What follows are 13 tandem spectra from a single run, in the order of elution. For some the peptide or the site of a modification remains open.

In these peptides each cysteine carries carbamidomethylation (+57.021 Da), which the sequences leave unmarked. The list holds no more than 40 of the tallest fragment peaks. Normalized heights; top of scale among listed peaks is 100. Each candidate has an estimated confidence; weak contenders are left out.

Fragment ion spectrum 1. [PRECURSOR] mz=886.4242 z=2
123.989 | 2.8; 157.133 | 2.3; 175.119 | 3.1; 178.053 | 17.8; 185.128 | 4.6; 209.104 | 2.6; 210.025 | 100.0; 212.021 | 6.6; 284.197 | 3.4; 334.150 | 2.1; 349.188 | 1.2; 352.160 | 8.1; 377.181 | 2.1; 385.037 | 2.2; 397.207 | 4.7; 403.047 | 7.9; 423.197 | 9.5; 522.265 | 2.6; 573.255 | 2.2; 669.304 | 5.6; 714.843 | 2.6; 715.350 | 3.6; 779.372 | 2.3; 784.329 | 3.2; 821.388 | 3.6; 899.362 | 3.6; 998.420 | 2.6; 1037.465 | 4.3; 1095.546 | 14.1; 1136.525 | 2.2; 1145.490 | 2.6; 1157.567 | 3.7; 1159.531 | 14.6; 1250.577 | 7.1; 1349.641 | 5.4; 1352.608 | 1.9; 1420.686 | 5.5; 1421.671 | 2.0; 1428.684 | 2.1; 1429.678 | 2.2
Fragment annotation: 175.119 is y1 +R, 821.388 is y7, 1037.465 is y9 +TD, 1136.525 is y10 +V, 1250.577 is y11 +N, 1349.641 is y12 +V, 1420.686 is y13 +A, 779.372 is y14++ +H, 352.160 is b3 +DVH, 423.197 is b4 +A, 522.265 is b5 +V, 334.150 is b3-H2O
Candidate peptides:
1) DVHAVNVTDNQSSVMR: 0.99

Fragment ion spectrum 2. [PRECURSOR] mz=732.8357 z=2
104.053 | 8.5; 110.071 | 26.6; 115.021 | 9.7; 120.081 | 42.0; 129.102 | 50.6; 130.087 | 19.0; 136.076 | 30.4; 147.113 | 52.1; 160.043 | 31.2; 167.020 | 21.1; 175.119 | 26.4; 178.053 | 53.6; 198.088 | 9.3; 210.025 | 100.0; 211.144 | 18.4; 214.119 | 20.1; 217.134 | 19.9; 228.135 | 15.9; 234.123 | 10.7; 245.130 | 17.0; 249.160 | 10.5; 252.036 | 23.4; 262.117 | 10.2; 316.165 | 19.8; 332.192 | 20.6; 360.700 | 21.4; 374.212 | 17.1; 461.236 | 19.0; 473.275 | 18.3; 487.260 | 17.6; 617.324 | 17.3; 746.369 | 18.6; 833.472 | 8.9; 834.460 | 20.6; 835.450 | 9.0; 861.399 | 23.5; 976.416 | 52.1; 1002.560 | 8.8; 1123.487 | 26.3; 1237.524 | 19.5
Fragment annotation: 147.113 is y1 +K, 332.192 is y3 +GQ, 461.236 is y4 +E, 617.324 is y6 +GV, 746.369 is y7 +E, 861.399 is y8 +D, 976.416 is y9 +D, 1123.487 is y10 +F, 1237.524 is y11 +N, 228.135 is b3 +GAV, 129.102 is y1-H2O, 130.087 is y1-NH3, 120.081 is imm. F
Candidate peptides:
1) GAVNFDDEGVEGQK: 0.99

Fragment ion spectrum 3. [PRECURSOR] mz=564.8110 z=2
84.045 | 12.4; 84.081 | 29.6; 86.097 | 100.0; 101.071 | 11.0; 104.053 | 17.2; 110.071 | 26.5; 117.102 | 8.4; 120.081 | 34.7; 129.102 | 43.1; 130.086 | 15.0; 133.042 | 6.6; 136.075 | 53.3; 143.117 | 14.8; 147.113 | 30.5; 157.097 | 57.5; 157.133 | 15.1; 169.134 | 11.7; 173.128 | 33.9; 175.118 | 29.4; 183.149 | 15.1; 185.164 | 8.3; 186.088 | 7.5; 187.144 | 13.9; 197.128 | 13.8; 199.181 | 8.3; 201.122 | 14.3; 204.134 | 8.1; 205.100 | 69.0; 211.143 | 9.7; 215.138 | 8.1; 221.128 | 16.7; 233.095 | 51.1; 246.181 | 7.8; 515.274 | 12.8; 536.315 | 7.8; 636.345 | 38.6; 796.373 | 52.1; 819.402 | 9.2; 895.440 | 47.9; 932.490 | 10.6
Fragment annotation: 147.113 is y1 +K, 246.181 is y2 +V, 819.402 is y7, 932.490 is y8 +L, 515.274 is y9++ +P, 197.128 is b2 +VP, 129.102 is y1-H2O, 130.086 is y1-NH3, 169.134 is a2, 84.045 is imm. E-H2O, 84.081 is imm. K-NH3, 86.097 is imm. L/I
Candidate peptides:
1) VPLEDVTEVK: 0.99

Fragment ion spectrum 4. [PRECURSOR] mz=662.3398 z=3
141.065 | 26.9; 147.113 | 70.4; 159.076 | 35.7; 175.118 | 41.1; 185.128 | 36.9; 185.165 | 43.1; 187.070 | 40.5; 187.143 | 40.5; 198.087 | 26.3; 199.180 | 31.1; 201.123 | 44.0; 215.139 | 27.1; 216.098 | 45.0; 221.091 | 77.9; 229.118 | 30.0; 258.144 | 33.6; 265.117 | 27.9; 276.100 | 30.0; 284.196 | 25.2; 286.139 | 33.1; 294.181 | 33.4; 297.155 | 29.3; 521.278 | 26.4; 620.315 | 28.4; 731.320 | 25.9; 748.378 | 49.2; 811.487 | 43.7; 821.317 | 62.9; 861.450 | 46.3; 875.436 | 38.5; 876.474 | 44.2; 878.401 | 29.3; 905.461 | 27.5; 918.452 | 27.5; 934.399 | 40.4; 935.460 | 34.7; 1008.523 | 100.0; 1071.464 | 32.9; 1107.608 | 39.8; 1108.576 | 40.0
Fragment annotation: 147.113 is y1 +K, 294.181 is y2 +F, 187.070 is b2 +GE, 286.139 is b3 +V, 521.278 is y9-H2O++, 159.076 is a2, 258.144 is a3
Candidate peptides:
1) GEVVKPDSNGPTSLYFFK: 0.90

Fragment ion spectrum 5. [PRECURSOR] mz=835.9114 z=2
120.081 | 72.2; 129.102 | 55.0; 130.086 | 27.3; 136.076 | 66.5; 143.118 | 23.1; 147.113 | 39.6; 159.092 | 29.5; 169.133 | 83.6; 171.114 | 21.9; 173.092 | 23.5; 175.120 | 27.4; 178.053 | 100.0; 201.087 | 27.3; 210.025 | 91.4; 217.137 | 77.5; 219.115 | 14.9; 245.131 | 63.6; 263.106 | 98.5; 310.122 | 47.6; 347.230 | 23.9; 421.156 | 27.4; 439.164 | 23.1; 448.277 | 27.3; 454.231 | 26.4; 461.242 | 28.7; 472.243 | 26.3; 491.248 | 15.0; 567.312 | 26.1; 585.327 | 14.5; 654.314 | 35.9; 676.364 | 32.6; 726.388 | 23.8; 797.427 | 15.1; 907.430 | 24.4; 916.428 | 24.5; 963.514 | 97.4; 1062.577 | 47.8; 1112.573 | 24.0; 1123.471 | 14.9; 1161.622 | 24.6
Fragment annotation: 147.113 is y1 +K, 726.388 is y6, 797.427 is y7 +A, 1112.573 is y10 +SDL, 245.131 is b2 +LM, 129.102 is y1-H2O, 130.086 is y1-NH3, 217.137 is a2, 136.076 is imm. Y
Candidate peptides:
1) LMAENSDLAMTYAIK: 0.90

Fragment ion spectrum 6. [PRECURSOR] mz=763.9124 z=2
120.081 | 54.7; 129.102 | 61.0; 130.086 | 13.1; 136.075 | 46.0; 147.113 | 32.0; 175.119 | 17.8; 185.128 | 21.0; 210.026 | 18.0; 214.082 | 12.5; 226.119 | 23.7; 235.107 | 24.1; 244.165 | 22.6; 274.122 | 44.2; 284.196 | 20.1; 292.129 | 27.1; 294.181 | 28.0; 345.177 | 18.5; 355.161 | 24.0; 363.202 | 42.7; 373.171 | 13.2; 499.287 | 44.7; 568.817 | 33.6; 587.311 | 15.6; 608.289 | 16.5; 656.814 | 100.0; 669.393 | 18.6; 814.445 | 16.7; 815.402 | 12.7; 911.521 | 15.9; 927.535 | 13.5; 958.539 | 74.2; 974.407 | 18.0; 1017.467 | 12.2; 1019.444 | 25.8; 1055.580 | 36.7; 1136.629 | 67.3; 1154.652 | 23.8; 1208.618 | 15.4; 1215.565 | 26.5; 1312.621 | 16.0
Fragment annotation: 147.113 is y1 +K, 244.165 is y2 +P, 499.287 is y5 +PSA, 669.393 is y7 +GL, 911.521 is y9 +EL, 1136.629 is y11 +PQ, 568.817 is y11++, 235.107 is b2 +FS, 292.129 is b3 +G, 129.102 is y1-H2O, 130.086 is y1-NH3, 274.122 is b3-H2O, 284.196 is internal-LGL, 355.161 is internal-PQE, 120.081 is imm. F
Candidate peptides:
1) FSGVPQELGLPSAPK: 0.99

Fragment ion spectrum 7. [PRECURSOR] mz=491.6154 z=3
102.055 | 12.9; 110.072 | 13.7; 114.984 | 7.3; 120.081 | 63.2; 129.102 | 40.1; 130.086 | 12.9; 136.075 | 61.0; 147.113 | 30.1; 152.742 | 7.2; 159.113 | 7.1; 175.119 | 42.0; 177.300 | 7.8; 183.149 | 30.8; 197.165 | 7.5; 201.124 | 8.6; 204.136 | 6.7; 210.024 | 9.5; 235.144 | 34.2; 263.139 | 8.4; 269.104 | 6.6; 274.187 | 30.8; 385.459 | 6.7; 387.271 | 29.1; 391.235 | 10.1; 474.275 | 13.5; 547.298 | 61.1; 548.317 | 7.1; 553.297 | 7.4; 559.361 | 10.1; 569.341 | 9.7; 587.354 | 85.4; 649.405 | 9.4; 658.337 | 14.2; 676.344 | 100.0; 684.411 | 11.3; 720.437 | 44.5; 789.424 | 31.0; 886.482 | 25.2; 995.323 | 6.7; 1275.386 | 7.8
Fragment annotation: 175.119 is y1 +R, 274.187 is y2 +V, 387.271 is y3 +I, 547.298 is y4 +C, 676.344 is y5 +E, 789.424 is y6 +I, 886.482 is y7 +P, 474.275 is b4, 587.354 is b5 +L, 684.411 is b6 +P, 658.337 is y5-H2O, 569.341 is b5-H2O, 559.361 is a5, 102.055 is imm. E
Candidate peptides:
1) KLTMLPIECIVR: 0.99

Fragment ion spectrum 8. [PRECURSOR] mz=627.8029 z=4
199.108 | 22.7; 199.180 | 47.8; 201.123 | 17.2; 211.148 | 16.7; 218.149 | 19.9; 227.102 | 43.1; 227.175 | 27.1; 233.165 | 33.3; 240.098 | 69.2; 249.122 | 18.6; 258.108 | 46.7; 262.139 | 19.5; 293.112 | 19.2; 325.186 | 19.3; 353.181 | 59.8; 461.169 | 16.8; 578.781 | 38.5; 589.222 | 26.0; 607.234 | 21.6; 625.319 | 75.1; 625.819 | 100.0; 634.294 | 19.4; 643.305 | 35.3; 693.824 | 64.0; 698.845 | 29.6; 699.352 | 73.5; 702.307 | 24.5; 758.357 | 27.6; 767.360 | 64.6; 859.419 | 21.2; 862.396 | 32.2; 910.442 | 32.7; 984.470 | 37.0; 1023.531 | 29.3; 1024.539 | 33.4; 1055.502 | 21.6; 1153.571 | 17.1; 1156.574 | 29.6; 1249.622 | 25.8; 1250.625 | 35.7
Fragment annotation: 218.149 is y2 +AK, 984.470 is y8, 1055.502 is y9 +A, 578.781 is y10++ +T, 643.305 is y11++ +E, 693.824 is y12++ +T, 767.360 is y13++ +F, 859.419 is y15++ +AI, 607.234 is b5, 862.396 is b8 +IAA, 201.123 is y2-NH3, 634.294 is y11-H2O++, 758.357 is y13-H2O++, 461.169 is b4-H2O, 589.222 is b5-H2O, 702.307 is b6-H2O
Candidate peptides:
1) EGYEQIAAIFTETADQEKEHAK: 0.90

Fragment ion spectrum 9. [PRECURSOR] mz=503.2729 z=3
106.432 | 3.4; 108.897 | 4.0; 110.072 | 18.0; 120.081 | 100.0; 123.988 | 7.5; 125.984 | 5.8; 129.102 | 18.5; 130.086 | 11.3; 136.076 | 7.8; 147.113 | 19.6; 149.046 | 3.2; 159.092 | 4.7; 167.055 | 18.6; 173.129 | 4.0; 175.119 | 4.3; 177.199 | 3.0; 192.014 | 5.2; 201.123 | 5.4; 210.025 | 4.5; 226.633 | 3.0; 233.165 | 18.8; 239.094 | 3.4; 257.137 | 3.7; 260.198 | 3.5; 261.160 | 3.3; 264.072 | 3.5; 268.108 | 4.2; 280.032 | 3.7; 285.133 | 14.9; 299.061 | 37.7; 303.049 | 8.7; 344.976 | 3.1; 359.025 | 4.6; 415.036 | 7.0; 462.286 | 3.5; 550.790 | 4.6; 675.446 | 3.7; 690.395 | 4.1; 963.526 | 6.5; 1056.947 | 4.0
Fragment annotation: 147.113 is y1 +K, 260.198 is y2 +L, 462.286 is y4 +TT, 690.395 is y6 +DL, 963.526 is y8 +CI, 550.790 is y9++ +H, 261.160 is b2 +FL, 129.102 is y1-H2O, 130.086 is y1-NH3, 233.165 is a2, 257.137 is internal-FH-CO, 285.133 is internal-FH, 110.072 is imm. H, 120.081 is imm. F
Candidate peptides:
1) FLFHCIDLTTLK: 0.99

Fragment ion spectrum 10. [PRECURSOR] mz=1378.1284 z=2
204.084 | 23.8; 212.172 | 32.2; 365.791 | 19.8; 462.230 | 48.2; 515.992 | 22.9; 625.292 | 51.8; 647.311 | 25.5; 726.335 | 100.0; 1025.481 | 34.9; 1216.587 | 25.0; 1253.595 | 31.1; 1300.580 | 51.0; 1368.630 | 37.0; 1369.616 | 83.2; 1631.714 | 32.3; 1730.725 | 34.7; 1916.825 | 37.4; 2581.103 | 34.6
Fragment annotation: 462.230 is y4, 625.292 is y5 +Y, 726.335 is y6 +T, 1025.481 is y9 +ADI, 1253.595 is y11 +EV, 1368.630 is y12 +D, 1300.580 is b12, 1631.714 is b15 +SDE, 1916.825 is b18 +VAD, 1369.616 is prec-NH3++
Candidate peptides:
1) LAAAFECATDHLSDEVADITYSNNK: 0.90

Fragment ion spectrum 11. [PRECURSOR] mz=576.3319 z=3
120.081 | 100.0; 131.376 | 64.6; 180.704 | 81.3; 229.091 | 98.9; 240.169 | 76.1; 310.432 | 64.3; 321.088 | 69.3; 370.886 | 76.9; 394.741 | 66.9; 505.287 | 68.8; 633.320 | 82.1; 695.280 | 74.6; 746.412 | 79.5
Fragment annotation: 633.320 is y5, 746.412 is y6 +L, 229.091 is b2 +NN
Candidate peptides:
1) NNLVSLINLLELM(ox)PK: 0.60

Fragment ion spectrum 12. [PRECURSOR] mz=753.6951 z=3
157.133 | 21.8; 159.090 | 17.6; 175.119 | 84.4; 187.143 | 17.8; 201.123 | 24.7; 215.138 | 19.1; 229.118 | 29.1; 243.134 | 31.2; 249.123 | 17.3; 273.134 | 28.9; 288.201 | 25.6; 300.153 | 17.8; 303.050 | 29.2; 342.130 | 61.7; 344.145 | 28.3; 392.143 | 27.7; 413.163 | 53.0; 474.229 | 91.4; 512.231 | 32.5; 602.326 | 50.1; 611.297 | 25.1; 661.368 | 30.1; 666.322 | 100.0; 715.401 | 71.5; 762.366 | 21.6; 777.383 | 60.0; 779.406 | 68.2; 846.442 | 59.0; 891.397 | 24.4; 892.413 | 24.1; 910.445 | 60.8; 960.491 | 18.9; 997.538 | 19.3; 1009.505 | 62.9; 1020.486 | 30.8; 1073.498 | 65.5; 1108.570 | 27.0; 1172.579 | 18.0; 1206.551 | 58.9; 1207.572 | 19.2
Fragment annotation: 175.119 is y1 +R, 288.201 is y2 +I, 666.322 is y6, 779.406 is y7 +L, 910.445 is y8 +M, 1073.498 is y9 +Y, 1172.579 is y10 +V, 392.143 is b3 +FED, 602.326 is y6-CH4SO, 846.442 is y8-CH4SO, 1009.505 is y9-CH4SO, 249.123 is a2, 300.153 is internal-DAL, 342.130 is internal-PED, 413.163 is internal-PEDA, 512.231 is internal-PEDAV
Candidate peptides:
1) FEDALPEDAVVYMLSM(ox)SGIR: 0.90

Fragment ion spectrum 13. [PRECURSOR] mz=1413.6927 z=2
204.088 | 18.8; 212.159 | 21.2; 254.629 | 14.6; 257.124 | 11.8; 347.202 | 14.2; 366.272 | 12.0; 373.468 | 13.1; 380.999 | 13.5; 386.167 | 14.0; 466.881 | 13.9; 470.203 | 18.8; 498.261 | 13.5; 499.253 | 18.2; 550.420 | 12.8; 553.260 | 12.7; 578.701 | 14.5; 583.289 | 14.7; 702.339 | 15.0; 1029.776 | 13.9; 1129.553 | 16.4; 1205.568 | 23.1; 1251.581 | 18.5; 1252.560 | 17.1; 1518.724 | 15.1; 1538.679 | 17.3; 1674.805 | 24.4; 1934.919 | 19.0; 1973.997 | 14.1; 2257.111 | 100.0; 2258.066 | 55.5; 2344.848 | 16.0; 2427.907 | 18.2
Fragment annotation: 498.261 is y4, 702.339 is y6 +GF, 1205.568 is y10, 1518.724 is y13 +DVV, 1674.805 is y15 +GV, 1973.997 is y18 +GEI, 2257.111 is y20 +PW, 257.124 is b3 +ANA, 553.260 is b6-NH3, 386.167 is internal-NAAE, 470.203 is internal-PWGE, 583.289 is internal-PWGEI
Candidate peptides:
1) ANAAELPWGEIGVDVVLECTGFYTSK: 0.90

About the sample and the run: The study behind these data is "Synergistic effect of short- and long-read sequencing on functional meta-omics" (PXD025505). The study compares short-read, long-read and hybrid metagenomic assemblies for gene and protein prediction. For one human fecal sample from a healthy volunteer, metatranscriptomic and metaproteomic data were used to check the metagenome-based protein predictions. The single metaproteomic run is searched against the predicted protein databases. The sample: organism: human gut metagenome; material: feces; clinical group: healthy; extract: protein fraction from sequential DNA/RNA/protein extraction, in-gel tryptic digest. Proteolysis: trypsin. For these measurements the instrument was Q Exactive HF.